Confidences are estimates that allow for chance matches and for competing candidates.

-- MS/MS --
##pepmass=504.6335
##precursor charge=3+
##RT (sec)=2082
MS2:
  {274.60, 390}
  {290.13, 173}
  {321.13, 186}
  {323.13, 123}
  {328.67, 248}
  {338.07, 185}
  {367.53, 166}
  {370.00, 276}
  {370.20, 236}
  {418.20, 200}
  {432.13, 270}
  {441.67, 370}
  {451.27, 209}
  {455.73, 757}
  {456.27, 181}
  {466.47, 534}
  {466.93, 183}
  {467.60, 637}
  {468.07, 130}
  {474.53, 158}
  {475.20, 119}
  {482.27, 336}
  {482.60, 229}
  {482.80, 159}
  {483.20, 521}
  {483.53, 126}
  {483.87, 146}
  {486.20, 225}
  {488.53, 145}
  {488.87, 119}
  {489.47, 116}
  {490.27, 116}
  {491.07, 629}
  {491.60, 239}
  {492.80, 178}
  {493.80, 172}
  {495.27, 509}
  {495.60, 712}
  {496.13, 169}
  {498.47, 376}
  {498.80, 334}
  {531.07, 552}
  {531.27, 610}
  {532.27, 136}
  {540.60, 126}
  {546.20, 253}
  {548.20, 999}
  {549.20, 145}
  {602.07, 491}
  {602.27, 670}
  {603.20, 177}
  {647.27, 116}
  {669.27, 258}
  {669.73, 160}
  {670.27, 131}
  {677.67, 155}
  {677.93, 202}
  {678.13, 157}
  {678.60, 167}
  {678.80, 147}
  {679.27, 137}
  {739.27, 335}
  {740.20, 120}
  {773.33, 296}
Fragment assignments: 432.13 y(3), 531.07 y(4), 602.27 y(5), 739.27 y(6), 370.00 y(6)^2, 548.20 y(8)^2, 418.20 b(1), 773.33 b(3), 455.73 b(4)^2, 669.27 b(8)^2, 491.07 y(7)^2 or b(5)^2, 498.80 parent-H2O^3, 603.20 y(5) 13C, 740.20 y(6) 13C
Ranking:
* (tmtpro)-LIK(glut)HAVQER, 85%
* anything else, 15%
Formula: C61[13C]7H115N17[15N]2O19
Bonds covered: 6 of 8
Source protein: 116 kDa U5 small nuclear ribonucleoprotein component (EFTUD2, Q15029)
Species: Homo sapiens
Neutral mass: 1510.879 Da

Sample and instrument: The biological material was derived from Homo sapiens. Dual cross-linking (DSG, formaldehyde), feeder depletion, nuclear chromatin sonication, anti-PCGF3+5 immunoprecipitation, on-bead trypsin digestion, TMT 16-plex labelling (qPLEX-RIME), Orbitrap Fusion Lumos LC-MS/MS; processed in Proteome Discoverer. Experimental condition: material: pluripotent stem cell chromatin; extract: anti-PCGF3+5 chromatin immunoprecipitation (RIME). Digested with trypsin. The mass spectrometer used was Orbitrap Fusion Lumos, with CID as the fragmentation method. MS2 resolution: low (0.5 m/z tolerance).